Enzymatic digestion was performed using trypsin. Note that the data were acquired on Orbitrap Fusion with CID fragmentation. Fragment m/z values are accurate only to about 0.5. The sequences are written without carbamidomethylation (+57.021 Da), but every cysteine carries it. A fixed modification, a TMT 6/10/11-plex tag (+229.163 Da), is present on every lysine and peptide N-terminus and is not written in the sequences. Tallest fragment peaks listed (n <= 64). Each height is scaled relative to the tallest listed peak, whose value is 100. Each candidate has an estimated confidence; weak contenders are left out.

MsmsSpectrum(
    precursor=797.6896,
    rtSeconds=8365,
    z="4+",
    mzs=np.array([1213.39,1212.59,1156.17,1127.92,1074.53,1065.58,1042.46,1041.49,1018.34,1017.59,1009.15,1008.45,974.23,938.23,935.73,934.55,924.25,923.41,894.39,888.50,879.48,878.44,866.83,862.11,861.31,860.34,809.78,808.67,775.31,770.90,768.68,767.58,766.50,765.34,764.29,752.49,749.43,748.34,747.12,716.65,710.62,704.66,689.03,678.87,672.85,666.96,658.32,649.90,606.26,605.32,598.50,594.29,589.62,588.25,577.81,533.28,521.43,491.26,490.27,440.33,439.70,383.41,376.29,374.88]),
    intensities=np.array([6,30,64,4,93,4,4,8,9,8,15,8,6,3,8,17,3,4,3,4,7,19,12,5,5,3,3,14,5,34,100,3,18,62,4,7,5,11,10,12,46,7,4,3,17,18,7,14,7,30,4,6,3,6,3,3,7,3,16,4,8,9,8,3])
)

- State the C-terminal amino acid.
  Lysine (K).

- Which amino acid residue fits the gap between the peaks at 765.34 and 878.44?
  The spacing comes out at 113.10. That corresponds to leucine or isoleucine (L/I), residue mass 113.08.

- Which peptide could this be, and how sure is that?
  VTIDFEPFKPVNTSLYLCDNK
Estimated probability: 99%
Competing matches: none close

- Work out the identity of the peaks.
  376.29 (y1), 490.27 (y2), 605.32 (y3), 765.34 (y4), 383.41 (y4^2), 878.44 (y5), 439.70 (y5^2), 1041.49 (y6), 577.81 (y7^2), 658.32 (b4), 934.55 (b6), 768.68 (b9^2), 866.83 (b11^2), 923.41 (b12^2), 974.23 (b13^2), 1017.59 (b14^2), 1074.53 (b15^2), 1212.59 (b17^2), 588.25 (y3-NH3), 748.34 (y4-NH3), 1008.45 (b14-H2O^2), 491.26 (y2 iso1), 606.26 (y3 iso1), 749.43 (y4-NH3 iso1), 766.50 (y4 iso1), 879.48 (y5 iso1), 935.73 (b6 iso1), 1042.46 (y6 iso1)

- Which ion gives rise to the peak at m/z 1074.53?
  The signal at m/z 1074.53 is annotated b15^2: the first 15 residues (VTIDFEPFKPVNTSL), charge 2+.